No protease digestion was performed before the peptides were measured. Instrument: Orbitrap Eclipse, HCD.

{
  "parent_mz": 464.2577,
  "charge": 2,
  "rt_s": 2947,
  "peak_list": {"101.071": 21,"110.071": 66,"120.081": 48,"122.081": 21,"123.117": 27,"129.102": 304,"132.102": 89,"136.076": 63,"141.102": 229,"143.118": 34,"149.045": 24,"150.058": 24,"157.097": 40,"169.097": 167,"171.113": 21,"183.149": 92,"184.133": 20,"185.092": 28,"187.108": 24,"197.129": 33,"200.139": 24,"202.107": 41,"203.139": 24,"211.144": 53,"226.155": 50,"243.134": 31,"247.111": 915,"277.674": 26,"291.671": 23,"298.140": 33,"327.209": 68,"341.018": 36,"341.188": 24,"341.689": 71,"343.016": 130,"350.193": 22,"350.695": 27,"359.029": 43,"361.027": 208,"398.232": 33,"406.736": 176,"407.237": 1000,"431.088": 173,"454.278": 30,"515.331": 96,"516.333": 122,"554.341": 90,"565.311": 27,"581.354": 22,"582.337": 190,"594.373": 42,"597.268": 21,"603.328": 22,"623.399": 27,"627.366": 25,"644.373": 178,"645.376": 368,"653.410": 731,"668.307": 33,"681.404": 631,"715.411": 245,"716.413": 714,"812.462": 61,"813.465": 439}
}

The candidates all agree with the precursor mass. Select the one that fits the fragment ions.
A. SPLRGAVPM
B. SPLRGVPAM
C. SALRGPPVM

SPLRGAVPM (A).

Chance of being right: 98%
Peak assignments: 247.111 (y2), 653.410 (a7), 681.404 (b7), 582.337 (b6), 554.341 (a6), 594.373 (internal PLRGAV), 157.097 (a2), 454.278 (b4), 185.092 (b2), 565.311 (b6-NH3), 150.058 (y1), 291.671 (b6 2+)